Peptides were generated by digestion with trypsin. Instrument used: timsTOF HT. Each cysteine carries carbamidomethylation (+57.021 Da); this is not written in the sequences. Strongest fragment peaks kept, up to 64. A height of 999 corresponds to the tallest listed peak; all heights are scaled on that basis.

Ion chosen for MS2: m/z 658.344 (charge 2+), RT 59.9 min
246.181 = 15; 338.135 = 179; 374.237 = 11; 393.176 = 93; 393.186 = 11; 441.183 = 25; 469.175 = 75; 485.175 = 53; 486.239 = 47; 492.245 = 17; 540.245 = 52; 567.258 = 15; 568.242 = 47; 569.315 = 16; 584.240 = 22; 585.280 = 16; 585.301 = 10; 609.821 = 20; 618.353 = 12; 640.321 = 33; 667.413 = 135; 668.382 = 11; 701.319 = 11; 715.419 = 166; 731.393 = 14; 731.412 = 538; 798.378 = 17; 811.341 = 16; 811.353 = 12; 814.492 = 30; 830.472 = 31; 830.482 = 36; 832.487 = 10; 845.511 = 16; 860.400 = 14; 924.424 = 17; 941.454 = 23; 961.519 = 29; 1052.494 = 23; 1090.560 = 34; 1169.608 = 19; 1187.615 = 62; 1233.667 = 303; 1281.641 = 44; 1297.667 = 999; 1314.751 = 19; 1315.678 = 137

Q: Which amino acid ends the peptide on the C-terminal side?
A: Lysine, i.e. K.

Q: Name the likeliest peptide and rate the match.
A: QPEMVPM[Oxidation]LQVK, probability 99%

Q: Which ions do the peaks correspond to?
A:
y2	246.181
b3-NH3	338.135
y3	374.237
b4-NH3	469.175
int(PM[Oxidation]LQ)	486.239
b5-H2O	567.258
b5-NH3	568.242
y10-H2O^2	585.301
y6-CH4SO	667.413
y6	731.412
b7-H2O	811.353
y7	830.482
b8-H2O	924.424
y8	961.519
b9-H2O	1052.494
y9	1090.560
y10-H2O	1169.608
y10	1187.615
p	1315.678